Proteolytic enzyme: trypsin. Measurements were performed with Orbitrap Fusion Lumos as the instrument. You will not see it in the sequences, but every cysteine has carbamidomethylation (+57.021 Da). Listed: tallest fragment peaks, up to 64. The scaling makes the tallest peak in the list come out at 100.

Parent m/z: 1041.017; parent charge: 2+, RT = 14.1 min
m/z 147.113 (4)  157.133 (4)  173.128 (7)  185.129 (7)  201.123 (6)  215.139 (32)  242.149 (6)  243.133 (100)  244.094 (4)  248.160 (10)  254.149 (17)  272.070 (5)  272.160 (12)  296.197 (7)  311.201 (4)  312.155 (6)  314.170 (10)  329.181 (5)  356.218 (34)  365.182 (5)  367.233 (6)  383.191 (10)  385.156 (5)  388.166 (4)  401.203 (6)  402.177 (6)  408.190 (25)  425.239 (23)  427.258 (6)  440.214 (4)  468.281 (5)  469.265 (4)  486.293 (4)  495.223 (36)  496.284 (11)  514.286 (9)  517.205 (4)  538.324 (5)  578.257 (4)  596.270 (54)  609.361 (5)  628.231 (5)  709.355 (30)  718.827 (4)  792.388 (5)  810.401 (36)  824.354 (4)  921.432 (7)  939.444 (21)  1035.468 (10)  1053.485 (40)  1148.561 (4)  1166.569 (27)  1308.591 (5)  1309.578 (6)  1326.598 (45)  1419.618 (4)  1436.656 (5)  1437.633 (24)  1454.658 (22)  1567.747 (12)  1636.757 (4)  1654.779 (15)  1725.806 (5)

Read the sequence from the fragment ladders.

The precursor is at m/z 1041.017, its charge is 2+, and its neutral mass is 2080.019 Da.

y ions in order from the C-terminus, measured from water plus a proton (19.018):
y1 147.113: +128.095 = K
y2 248.160: +101.047 = T
y3 408.190: +160.030 = C(+57.02)
y4 495.223: +87.033 = S
y5 596.270: +101.047 = T
y6 709.355: +113.085 = L/I
y7 810.401: +101.046 = T
y8 939.444: +129.043 = E
y9 1053.485: +114.041 = N
y10 1166.569: +113.084 = L/I
y11 1326.598: +160.029 = C(+57.02)
y12 1454.658: +128.060 = Q
y13 1567.747: +113.089 = L/I
y14 1654.779: +87.032 = S
y15 1725.806: +71.027 = A
Step from the last y ion to MH+: 355.22 = residues left unassigned

b ions, from the N-terminus, starting at a proton (1.007):
b2 243.133: +242.126 = a gap consistent with E + L/I, or K + N
b3 356.218: +113.085 = L/I
b4 427.258: +71.040 = A
b5 514.286: +87.028 = S

Combined: {242.126}LASLQCLNETLTSCTK. These steps give only the mass of each gap. Any L could be I.

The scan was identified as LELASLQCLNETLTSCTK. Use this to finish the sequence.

242.126 Da is LE, whose residues add up to 242.127.
Total: 2080.018 Da calculated, 2080.019 Da from the precursor.

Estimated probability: 0.99
Identified fragments:
147.113  y1
157.133  internal-LA-CO
173.128  internal-SL-CO
185.129  internal-LA
201.123  internal-SL
215.139  a2
242.149  internal-LQ
243.133  b2
244.094  internal-NE
248.160  y2
254.149  internal-LAS-H2O
272.160  internal-LAS
314.170  internal-ELA
329.181  internal-SLQ
356.218  b3
388.166  internal-CLN
401.203  internal-ELAS
402.177  internal-LQC
408.190  y3
427.258  b4
486.293  a5
495.223  y4
514.286  b5
517.205  internal-CLNE
578.257  y5-H2O
596.270  y5
609.361  b6-H2O
709.355  y6
718.827  y12-H2O++
792.388  y7-H2O
810.401  y7
921.432  y8-H2O
939.444  y8
1035.468  y9-H2O
1053.485  y9
1148.561  y10-H2O
1166.569  y10
1308.591  y11-H2O
1309.578  y11-NH3
1326.598  y11
1436.656  y12-H2O
1437.633  y12-NH3
1454.658  y12
1567.747  y13
1636.757  y14-H2O
1654.779  y14
1725.806  y15